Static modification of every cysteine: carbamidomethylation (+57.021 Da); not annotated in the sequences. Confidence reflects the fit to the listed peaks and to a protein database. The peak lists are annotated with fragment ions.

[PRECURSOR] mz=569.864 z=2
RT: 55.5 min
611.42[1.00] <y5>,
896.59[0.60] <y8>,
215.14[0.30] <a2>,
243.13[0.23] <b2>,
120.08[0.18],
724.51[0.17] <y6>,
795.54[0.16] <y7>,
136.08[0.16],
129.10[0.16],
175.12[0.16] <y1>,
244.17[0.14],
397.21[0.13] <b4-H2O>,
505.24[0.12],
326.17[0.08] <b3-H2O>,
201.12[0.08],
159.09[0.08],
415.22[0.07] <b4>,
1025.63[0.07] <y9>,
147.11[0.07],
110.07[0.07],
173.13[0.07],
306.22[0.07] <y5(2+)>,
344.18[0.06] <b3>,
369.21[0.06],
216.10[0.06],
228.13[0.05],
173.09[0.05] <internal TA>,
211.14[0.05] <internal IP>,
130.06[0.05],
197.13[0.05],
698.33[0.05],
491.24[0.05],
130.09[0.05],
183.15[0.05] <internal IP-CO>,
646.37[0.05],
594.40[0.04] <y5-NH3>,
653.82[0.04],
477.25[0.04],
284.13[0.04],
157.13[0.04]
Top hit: LETAIPLLLR
How sure: confident
Modifications: none | Elemental formula: C53H95N13O14 | Backbone bonds with an ion: 6 of 9 | Observed mass: 1137.713 Da

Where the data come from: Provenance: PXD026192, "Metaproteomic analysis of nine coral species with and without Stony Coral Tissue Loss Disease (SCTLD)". Recorded for this sample: organism: Meandrina meandrites; material: coral nubbin (tissue with skeleton). The peptides come from proteins digested with trypsin. Acquisition instrument: Orbitrap Fusion Lumos.